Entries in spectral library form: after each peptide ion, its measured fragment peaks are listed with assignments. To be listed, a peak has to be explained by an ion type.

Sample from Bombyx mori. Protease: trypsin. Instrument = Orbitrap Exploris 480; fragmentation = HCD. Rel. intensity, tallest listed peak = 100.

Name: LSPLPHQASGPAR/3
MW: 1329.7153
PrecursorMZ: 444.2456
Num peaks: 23
157.097 9 internal-SP-CO
173.129 78 a(2)
175.119 30 y(1)
183.149 89 internal-PL-CO
185.092 11 internal-SP
201.124 39 b(2)
207.124 21 internal-PH-CO
211.144 25 internal-PL
235.119 85 internal-PH
266.125 10 internal-HQ
334.676 10 y(7)-H2O²⁺
363.178 15 internal-PHQ
400.230 19 y(4)
412.213 81 y(8)²⁺
452.228 17 y(9)-NH3²⁺
460.739 100 y(9)²⁺
487.264 37 y(5)
517.280 9 y(10)²⁺
558.300 66 y(6)
669.334 15 y(7)-NH3
686.359 98 y(7)
823.421 24 y(8)
920.472 62 y(9)
Probability: 99%

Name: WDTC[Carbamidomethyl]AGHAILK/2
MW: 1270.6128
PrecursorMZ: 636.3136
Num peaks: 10
147.113 69 y(1)
159.092 100 Imm-W
260.197 27 y(2)
302.114 22 b(2)
627.800 13 prec-NH3²⁺
638.402 18 y(6)
709.438 22 y(7)
869.469 19 y(8)
970.517 28 y(9)
1085.544 29 y(10)
Probability: 99%